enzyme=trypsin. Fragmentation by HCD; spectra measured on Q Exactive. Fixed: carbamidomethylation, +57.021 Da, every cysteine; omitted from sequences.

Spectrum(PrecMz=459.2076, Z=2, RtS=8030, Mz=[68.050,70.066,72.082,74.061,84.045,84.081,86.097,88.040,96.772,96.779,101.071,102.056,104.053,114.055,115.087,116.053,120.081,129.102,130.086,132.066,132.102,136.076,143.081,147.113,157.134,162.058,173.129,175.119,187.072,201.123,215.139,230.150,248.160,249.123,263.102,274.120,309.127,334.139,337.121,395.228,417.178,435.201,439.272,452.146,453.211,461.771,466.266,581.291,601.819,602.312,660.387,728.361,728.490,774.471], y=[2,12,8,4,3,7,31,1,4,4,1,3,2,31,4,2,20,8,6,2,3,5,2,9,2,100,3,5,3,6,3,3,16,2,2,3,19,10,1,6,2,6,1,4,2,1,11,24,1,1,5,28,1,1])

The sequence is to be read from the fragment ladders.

Neutral precursor mass: 916.401 Da, from m/z 459.2076 at charge 2+.

The y series is read from the C-terminus and starts from water plus a proton (19.018):
y1 147.113: +128.095 = K
y2 248.160: +101.047 = T
y3 395.228: +147.068 = F
y4 466.266: +71.038 = A
y5 581.291: +115.025 = D
y6 728.361: +147.070 = F
From: last y ion; to: whole peptide (MH+); difference: 189.05 = M(+15.99) with the terminal +42.01

b series, read from the N-terminus, beginning at a proton (1.007):
b 337.121: +336.114 = residues not identified by this step
b 452.146: +115.025 = D

Match: (+42.01)-M(+15.99)FDAFTK, calculated mass 916.400 Da.

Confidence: secure
Fragment matches: 147.113 y1; 248.160 y2; 395.228 y3; 466.266 y4; 581.291 y5; 728.361 y6; 337.121 b2; 452.146 b3; 129.102 y1-18; 130.086 y1-17; 230.150 y2-18; 162.058 a1; 309.127 a2; 187.072 int(DA); 249.123 int(FT); 263.102 int(FD); 334.139 int(FDA); 74.061 imm(T); 84.081 imm(K-17); 88.040 imm(D); 104.053 imm(M); 120.081 imm(F)